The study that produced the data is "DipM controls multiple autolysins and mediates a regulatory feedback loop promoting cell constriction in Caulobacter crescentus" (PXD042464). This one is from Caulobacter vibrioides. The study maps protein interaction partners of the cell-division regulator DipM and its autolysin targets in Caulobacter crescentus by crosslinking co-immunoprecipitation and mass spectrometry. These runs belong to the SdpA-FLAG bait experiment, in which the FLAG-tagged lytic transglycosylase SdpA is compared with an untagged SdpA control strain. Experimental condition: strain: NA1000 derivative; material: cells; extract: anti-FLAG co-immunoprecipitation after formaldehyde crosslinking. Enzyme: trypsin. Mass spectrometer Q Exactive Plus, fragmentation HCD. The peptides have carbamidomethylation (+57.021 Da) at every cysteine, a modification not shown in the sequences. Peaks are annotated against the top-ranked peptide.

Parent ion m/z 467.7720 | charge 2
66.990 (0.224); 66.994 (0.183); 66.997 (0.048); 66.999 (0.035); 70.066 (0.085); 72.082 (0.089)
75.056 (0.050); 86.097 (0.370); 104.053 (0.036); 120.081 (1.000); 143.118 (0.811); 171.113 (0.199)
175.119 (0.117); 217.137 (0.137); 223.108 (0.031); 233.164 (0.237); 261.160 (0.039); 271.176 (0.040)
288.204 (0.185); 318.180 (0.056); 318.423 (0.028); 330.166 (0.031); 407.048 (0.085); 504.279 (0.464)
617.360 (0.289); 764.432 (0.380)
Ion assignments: {"86.097": "Imm-L/I", "120.081": "Imm-F", "143.118": "a(2)", "171.113": "b(2)", "175.119": "y(1)", "233.164": "int(IF-CO)", "261.160": "int(IF)", "271.176": "y(2)-NH3", "288.204": "y(2)", "318.180": "b(3)", "330.166": "int(LSE)", "504.279": "y(4)", "617.360": "y(5)", "764.432": "y(6)"}
Sequence: GIFLSELR 99%
Mods: none
Monoisotopic mass: 933.5284 Da
Cleavages seen: 5 of 7
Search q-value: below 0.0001
Organism: Caulobacter vibrioides
Measured neutral mass: 933.529 Da